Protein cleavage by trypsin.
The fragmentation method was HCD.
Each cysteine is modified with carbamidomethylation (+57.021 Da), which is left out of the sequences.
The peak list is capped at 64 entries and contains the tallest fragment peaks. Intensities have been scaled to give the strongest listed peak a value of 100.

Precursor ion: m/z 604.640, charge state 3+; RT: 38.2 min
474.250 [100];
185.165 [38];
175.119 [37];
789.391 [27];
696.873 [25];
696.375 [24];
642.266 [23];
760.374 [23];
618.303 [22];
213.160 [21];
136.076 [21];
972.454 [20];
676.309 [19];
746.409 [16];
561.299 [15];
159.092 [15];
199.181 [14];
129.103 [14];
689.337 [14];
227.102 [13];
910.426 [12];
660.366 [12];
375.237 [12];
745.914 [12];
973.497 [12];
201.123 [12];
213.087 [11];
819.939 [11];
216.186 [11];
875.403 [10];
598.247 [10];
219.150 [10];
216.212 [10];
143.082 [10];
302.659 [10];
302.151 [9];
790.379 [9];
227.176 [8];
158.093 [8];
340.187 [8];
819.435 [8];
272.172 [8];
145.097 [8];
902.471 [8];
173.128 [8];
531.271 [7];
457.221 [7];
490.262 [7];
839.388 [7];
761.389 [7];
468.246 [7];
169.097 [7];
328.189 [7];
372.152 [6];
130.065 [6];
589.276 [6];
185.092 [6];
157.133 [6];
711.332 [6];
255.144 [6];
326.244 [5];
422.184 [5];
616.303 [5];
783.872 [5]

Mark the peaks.
b2 at 143.082 | y1-NH3 at 158.093 | y1 at 175.119 | int. PEI at 340.187 | b4 at 372.152 | y4-NH3 at 457.221 | int. PEIQ at 468.246 | y4 at 474.250 | y5 at 589.276 | b6 at 598.247 | y6 at 676.309 | b7 at 711.332 | y7 at 789.391 | b8 at 839.388 | y8 at 902.471 | b9 at 910.426

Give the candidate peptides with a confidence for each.
AANDPEIQAILSDPAMR, probability 99%
Likely interfering peptide: KPGMTRDDLFSMNASVVADLSR, charge 4, m/z 603.30; its peaks: y3 at 375.237 | y4 at 490.262 | y5 at 561.299 | y6 at 660.366